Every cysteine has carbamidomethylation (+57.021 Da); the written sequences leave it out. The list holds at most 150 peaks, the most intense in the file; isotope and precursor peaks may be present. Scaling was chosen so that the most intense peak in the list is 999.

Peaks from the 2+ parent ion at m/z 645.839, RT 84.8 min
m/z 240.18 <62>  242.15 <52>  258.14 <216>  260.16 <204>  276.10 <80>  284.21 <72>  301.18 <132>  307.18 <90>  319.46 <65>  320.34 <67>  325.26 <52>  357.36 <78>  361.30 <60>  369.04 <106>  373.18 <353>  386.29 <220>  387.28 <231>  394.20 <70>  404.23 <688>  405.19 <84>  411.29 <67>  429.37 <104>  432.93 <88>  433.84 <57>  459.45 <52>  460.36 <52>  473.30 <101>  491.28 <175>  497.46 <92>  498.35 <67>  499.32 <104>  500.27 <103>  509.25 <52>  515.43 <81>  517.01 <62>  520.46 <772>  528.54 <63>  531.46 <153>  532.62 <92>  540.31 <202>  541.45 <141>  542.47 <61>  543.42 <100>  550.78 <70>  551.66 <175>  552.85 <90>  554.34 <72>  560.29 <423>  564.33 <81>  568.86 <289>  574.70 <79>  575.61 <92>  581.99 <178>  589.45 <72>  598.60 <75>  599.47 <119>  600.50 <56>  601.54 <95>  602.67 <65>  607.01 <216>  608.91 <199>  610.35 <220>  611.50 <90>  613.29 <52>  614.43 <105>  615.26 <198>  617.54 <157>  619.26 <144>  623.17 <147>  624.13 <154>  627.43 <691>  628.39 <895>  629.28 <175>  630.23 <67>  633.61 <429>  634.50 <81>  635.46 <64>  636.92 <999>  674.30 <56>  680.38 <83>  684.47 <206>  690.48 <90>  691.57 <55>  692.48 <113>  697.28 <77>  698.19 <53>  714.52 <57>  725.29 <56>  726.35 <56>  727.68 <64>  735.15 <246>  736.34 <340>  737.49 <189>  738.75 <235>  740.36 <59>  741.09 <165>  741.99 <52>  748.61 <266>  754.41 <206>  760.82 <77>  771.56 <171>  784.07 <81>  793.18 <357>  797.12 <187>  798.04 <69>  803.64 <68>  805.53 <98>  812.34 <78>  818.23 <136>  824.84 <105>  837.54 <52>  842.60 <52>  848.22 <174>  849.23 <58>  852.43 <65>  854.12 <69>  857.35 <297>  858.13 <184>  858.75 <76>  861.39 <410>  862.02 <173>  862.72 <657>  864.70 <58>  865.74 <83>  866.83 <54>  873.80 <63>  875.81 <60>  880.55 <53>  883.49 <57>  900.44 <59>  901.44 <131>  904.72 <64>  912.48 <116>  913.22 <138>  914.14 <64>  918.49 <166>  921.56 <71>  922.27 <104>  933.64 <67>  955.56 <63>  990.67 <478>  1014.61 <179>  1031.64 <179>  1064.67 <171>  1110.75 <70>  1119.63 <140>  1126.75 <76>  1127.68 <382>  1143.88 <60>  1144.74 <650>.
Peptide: GNEQNDIFLIK
Match confidence: 99%
Modifications: none | Monoisotopic mass: 1289.6616 Da | Intensity explained: 27% | Bond coverage: 10 of 10 | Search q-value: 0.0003 | Organism: Bacillus subtilis | Observed mass: 1289.663 Da | Residues whose order the peaks leave open: none
Ions assigned: 284.21 -> b3-NH3 | 301.18 -> b3 | 411.29 -> b4-H2O | 429.37 -> b4 | 520.46 -> y4 | 543.42 -> b5 | 617.54 -> y10^2+ | 633.61 -> y5 | 634.50 -> y5 isotope | 636.92 -> prec-H2O^2+ | 748.61 -> y6 | 754.41 -> b7-NH3 | 862.72 -> y7 | 900.44 -> b8-H2O | 918.49 -> b8 | 990.67 -> y8 | 1014.61 -> b9-NH3 | 1031.64 -> b9 | 1119.63 -> y9 | 1126.75 -> b10-H2O | 1127.68 -> b10-NH3 | 1144.74 -> b10

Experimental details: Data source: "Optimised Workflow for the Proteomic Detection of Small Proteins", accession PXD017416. Organism: Bacillus subtilis subsp. subtilis str. 168. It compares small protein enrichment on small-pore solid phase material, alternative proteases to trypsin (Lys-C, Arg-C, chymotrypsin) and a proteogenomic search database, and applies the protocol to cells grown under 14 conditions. Sample details: strain: 168 trp+; material: cells; extract: trypsin digest; method: LTQ Orbitrap Elite, CID. Digestion enzyme: trypsin. Fragmentation method: CID. Fragment m/z values are accurate only to about 0.5.